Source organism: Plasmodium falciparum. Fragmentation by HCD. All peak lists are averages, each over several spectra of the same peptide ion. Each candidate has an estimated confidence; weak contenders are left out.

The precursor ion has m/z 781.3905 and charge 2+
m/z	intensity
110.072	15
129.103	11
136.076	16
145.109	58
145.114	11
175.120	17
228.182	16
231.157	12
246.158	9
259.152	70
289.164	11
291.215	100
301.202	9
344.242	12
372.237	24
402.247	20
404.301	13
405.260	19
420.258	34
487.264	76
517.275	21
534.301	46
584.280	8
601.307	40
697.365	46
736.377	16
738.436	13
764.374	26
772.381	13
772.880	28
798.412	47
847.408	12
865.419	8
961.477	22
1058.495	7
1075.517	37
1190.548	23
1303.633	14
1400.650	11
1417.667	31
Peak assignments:
y1 291.215
b3 487.264
b1 259.152
cleaved tag 145.109
y5 798.412
y3 534.301
y4 697.365
b4 601.307
y7 1075.517
y2 420.258
precursor-NH3++ 772.880
b5 764.374
b2 372.237
y8 1190.548
y6 961.477
y3-NH3 517.275
y2-H2O 402.247
Y immonium 136.076
a5 736.377
y9 1303.633
precursor-H2O++ 772.381
a2 344.242
b6-H2O 847.408
a1 231.157
b6 865.419
b4-NH3 584.280
y7-NH3 1058.495
Possible identities:
- (+144.10)-NLDNYTYNEK(+144.10) (prob. 0.99)
Modified residues: an iTRAQ 4-plex tag on the N-terminus and an iTRAQ 4-plex tag on K10 | Elemental formula: C63[13C]6H104N16[15N]2O23 | Share of listed intensity explained: 82% | Cleavages seen: 9 of 9 | Residues the ladder does not order: none